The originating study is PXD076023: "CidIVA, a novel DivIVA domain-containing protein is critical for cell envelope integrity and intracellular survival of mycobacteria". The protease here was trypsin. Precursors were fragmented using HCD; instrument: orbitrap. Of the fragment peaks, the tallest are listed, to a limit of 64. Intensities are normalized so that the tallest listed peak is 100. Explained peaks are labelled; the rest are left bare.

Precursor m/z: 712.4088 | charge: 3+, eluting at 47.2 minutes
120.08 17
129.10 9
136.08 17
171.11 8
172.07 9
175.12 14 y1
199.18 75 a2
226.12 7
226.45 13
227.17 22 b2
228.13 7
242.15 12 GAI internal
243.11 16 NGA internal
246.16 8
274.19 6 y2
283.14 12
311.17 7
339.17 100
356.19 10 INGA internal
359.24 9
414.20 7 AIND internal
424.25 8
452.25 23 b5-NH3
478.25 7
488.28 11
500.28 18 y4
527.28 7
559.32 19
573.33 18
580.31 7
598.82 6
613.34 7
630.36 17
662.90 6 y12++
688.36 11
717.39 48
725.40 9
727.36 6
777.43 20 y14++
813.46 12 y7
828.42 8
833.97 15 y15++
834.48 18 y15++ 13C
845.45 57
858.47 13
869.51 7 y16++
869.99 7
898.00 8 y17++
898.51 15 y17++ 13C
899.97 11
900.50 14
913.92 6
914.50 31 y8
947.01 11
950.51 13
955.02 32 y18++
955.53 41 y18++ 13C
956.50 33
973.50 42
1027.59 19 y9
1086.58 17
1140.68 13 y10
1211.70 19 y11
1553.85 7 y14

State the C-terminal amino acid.
It is arginine (R).

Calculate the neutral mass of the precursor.
It is 2134.205 Da, since (m/z − 1.00728) × 3 gives that value.

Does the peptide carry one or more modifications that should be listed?
Negative.

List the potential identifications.
#1 LINGAINDLALITGQKPEVR - 99%

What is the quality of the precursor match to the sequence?
Theoretical m/z 712.4109; mass error -3.0 ppm.

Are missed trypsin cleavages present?
None.